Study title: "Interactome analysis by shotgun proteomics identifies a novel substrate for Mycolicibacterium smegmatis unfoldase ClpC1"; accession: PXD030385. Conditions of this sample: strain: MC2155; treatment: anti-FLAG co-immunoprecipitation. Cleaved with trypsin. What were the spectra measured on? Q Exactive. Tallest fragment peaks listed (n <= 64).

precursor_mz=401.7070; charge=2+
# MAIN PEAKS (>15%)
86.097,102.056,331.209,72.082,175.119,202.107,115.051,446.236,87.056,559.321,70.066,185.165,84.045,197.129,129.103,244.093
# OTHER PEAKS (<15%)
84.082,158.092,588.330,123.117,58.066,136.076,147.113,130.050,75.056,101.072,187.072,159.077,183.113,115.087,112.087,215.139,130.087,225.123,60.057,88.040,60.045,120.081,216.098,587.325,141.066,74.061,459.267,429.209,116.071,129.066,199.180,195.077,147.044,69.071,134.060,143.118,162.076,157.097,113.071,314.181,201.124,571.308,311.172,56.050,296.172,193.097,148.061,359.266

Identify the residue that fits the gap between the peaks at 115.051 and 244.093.
Delta = 129.042; match: glutamate (E) (residue mass 129.043).

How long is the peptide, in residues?
8 residues.

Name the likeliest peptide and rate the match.
  GGELDGVR | high

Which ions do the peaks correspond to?
| m/z | ion |
|---|---|
| 175.119 | y1 +R |
| 331.209 | y3 +GV |
| 446.236 | y4 +D |
| 559.321 | y5 +L |
| 115.051 | b2 +GG |
| 244.093 | b3 +E |
| 158.092 | y1-NH3 |
| 314.181 | y3-NH3 |
| 429.209 | y4-NH3 |
| 87.056 | a2 |
| 216.098 | a3 |
| 129.103 | int GV-CO |
| 157.097 | int GV |
| 159.077 | int GE-CO |
| 187.072 | int GE |
| 72.082 | immonium V |
| 84.045 | immonium E-H2O |
| 86.097 | immonium L/I |
| 88.040 | immonium D |
| 102.056 | immonium E |
| 112.087 | immonium R-NH3 |